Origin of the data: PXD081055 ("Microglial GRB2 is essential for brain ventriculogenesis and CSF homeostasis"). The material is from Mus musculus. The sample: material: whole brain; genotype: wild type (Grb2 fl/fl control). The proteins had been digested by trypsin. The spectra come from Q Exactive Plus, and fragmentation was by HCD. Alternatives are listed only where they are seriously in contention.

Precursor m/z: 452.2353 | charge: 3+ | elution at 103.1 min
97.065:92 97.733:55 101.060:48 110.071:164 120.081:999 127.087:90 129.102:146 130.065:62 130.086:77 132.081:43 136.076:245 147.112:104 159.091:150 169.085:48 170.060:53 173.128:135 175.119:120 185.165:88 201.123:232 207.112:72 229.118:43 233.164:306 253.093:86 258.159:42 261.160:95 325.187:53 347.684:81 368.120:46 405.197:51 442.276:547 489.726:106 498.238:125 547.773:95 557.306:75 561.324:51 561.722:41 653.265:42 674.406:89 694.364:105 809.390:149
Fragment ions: {"y(1)": 175.119, "y(4)": 442.276, "y(5)": 557.306, "y(6)": 694.364, "y(6)^2+": 347.684, "y(7)": 809.390, "y(7)^2+": 405.197, "y(8)^2+": 498.238, "y(9)^2+": 547.773, "b(2)": 261.160, "y(8)-NH3^2+": 489.726, "a(2)": 233.164, "DH internal": 253.093, "DHD internal": 368.120, "immonium H": 110.071, "immonium F": 120.081, "immonium W": 159.091}
Candidate: FLVWDHDPIGR
Confidence: confident
Also possible: -
Molecular formula: C64H91N17O16 | Theoretical neutral mass: 1353.6830 Da | Precursor mass error: +0.8 ppm | Share of listed intensity explained: 63% | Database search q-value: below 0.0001 | Precursor neutral mass: 1353.684 Da | Order not shown by the fragments: F1-L2, P8-G10